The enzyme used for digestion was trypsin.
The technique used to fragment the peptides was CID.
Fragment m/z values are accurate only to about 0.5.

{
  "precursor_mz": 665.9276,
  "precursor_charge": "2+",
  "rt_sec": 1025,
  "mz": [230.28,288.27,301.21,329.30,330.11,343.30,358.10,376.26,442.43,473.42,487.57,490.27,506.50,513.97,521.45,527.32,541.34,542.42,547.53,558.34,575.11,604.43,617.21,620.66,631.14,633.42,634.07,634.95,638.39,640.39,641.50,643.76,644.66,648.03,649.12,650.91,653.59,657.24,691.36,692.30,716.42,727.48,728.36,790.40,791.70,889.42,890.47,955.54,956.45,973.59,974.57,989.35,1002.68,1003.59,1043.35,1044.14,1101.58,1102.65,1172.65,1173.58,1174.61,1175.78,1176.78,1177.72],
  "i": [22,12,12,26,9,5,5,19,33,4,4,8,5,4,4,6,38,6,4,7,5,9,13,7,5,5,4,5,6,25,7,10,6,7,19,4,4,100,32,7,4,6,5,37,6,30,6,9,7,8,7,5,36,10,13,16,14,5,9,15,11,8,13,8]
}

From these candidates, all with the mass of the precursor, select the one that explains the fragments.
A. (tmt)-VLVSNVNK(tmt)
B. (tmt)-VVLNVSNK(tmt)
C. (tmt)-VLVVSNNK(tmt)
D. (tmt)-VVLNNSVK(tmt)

Option C: (tmt)-VLVVSNNK(tmt).

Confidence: almost certain
Explained peaks:
m/z 657.24: parent-H2O^2
m/z 541.34: b3
m/z 790.40: y5
m/z 1002.68: y7
m/z 442.43: b2
m/z 691.36: y4
m/z 889.42: y6
m/z 329.30: b1
m/z 640.39: b4
m/z 376.26: y1
m/z 301.21: a1
m/z 1003.59: y7 iso1
m/z 604.43: y3
m/z 955.54: b7
m/z 490.27: y2
m/z 641.50: b4 iso1
m/z 692.30: y4 iso1
m/z 727.48: b5
m/z 890.47: y6 iso1
m/z 542.42: b3 iso1
m/z 473.42: y2-NH3